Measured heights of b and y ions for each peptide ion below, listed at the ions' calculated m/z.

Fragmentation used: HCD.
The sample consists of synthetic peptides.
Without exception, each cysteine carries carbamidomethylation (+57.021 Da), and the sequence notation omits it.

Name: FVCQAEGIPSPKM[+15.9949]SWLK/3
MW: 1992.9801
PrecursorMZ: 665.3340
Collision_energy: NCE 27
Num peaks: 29
147.113 6 y1
247.144 34 b2
260.197 3 y2
407.175 16 b3
446.276 1 y3
453.249 6 y7(2+)
496.765 1 y8(2+)
533.308 1 y4
535.233 3 b4
545.292 33 y9(2+)
601.834 3 y10(2+)
606.270 4 b5
630.344 13 y11(2+)
680.344 1 y5
694.866 21 y12(2+)
730.384 40 y13(2+)
735.313 1 b6
792.334 3 b7
794.414 26 y14(2+)
874.429 100 y15(2+)
905.419 2 b8
905.491 6 y7
923.963 6 y16(2+)
992.523 3 y8
1089.576 46 y9
1202.660 1 y10
1259.682 4 y11
1388.724 1 y12
1459.761 2 y13

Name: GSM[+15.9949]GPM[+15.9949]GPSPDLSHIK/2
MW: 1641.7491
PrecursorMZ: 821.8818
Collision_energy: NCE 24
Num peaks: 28
147.113 4 y1
260.197 9 y2
292.096 5 b3
349.118 9 b4
397.256 8 y3
484.288 16 y4
593.206 12 b6
597.372 21 y5
647.827 49 y12(2+)
650.227 13 b7
676.337 100 y13(2+)
692.287 13 b14(2+)
748.829 17 b15(2+)
749.855 56 y14(2+)
793.371 8 y15(2+)
809.452 40 y7
834.312 13 b9
896.484 4 y8
993.536 54 y9
1046.392 10 b11
1050.558 58 y10
1159.476 5 b12
1197.593 7 y11
1246.508 4 b13
1294.646 14 y12
1351.667 22 y13
1383.567 8 b14
1496.651 4 b15

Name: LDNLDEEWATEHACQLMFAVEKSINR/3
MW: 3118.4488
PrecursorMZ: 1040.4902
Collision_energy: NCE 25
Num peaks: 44
175.119 12 y1
229.118 16 b2
289.162 6 y2
343.161 79 b3
402.246 5 y3
423.246 5 y7(2+)
456.245 24 b4
458.764 13 y8(2+)
489.278 30 y4
532.298 18 y9(2+)
571.272 31 b5
597.819 13 y10(2+)
617.373 29 y5
654.361 6 y11(2+)
700.315 17 b6
718.390 12 y12(2+)
746.416 31 y6
798.405 14 y13(2+)
829.357 24 b7
833.924 20 y14(2+)
845.484 29 y7
902.453 32 y15(2+)
906.878 10 b15(2+)
916.521 31 y8
963.420 19 b16(2+)
966.975 25 y16(2+)
1015.437 19 b8
1017.498 65 y17(2+)
1053.017 100 y18(2+)
1063.589 41 y9
1086.474 9 b9
1102.475 7 b18(2+)
1137.993 10 b19(2+)
1146.057 91 y19(2+)
1187.521 6 b10
1187.528 6 b20(2+)
1194.630 18 y10
1210.578 46 y20(2+)
1275.099 44 y21(2+)
1307.714 8 y11
1316.564 7 b11
1332.613 74 y22(2+)
1389.155 10 y23(2+)
1446.176 9 y24(2+)

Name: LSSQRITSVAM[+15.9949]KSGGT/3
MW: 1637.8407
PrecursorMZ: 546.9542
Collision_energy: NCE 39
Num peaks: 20
120.066 39 y1
177.087 13 y2
201.123 71 b2
286.661 10 b5(2+)
288.155 4 b3
321.140 10 y4
449.235 100 y5
534.274 5 y11(2+)
572.315 58 b5
596.271 36 y6
667.308 53 y7
685.399 15 b6
719.870 17 y14(2+)
731.888 27 b14(2+)
760.398 30 b15(2+)
763.386 25 y15(2+)
786.447 10 b7
853.408 7 y9
873.479 33 b8
972.547 7 b9

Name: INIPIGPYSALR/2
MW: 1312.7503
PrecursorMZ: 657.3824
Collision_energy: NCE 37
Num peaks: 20
175.119 6 y1
228.134 75 b2
288.203 1 y2
341.218 3 b3
353.698 2 y6(2+)
359.240 1 y3
382.208 1 y7(2+)
438.271 1 b4
438.751 1 y8(2+)
446.272 2 y4
487.277 5 y9(2+)
543.819 1 y10(2+)
609.336 1 y5
706.388 10 y6
763.410 43 y7
876.494 15 y8
955.525 4 b9
973.547 100 y9
1086.631 5 y10
1200.674 2 y11

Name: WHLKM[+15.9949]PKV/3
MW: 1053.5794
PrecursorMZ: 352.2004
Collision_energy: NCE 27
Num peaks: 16
118.086 26 y1
172.121 3 y3(2+)
245.638 8 y4(2+)
246.181 24 y2
309.686 7 y5(2+)
324.146 56 b2
343.234 85 y3
356.684 7 b5(2+)
366.228 19 y6(2+)
405.210 7 b6(2+)
434.757 100 y7(2+)
437.230 23 b3
490.269 21 y4
565.325 14 b4
618.364 15 y5
731.448 11 y6

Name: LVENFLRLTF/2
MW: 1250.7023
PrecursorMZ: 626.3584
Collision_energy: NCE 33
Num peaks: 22
166.086 18 y1
213.160 59 b2
267.134 14 y2
342.202 7 b3
380.218 2 y3
398.739 1 y6(2+)
436.753 7 b7(2+)
456.245 3 b4
493.295 1 b8(2+)
520.282 1 y8(2+)
536.319 20 y4
543.819 1 b9(2+)
603.314 3 b5
649.403 30 y5
716.398 1 b6
796.472 21 y6
872.499 10 b7
910.515 40 y7
985.583 5 b8
1039.557 100 y8
1086.631 3 b9
1138.625 11 y9

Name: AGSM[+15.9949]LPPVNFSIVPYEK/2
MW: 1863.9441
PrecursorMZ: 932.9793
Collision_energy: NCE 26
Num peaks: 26
147.113 2 y1
216.098 1 b3
276.155 2 y2
363.133 16 b4
439.219 1 y3
476.217 38 b5
536.271 56 y4
573.270 7 b6
635.340 9 y5
695.374 56 y12(2+)
748.424 2 y6
751.916 2 y13(2+)
769.391 7 b8
825.434 1 y14(2+)
835.456 4 y7
883.434 2 b9
982.524 5 y8
1030.503 2 b10
1096.567 8 y9
1117.535 1 b11
1195.636 1 y10
1230.619 2 b12
1292.688 11 y11
1329.687 10 b13
1389.741 100 y12
1502.825 5 y13

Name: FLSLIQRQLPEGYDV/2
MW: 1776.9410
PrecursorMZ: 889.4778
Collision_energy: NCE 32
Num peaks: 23
118.086 2 y1
233.113 22 y2
261.160 19 b2
348.192 14 b3
396.177 2 y3
453.198 3 y4
461.276 5 b4
493.793 2 b8(2+)
550.335 2 b9(2+)
582.241 2 y5
679.293 65 y6
792.377 3 y7
858.520 14 b7
986.578 25 b8
1076.537 8 y9
1099.662 100 b9
1204.596 19 y10
1317.680 13 y11
1325.758 13 b11
1382.779 10 b12
1430.764 4 y12
1517.796 14 y13
1545.842 2 b13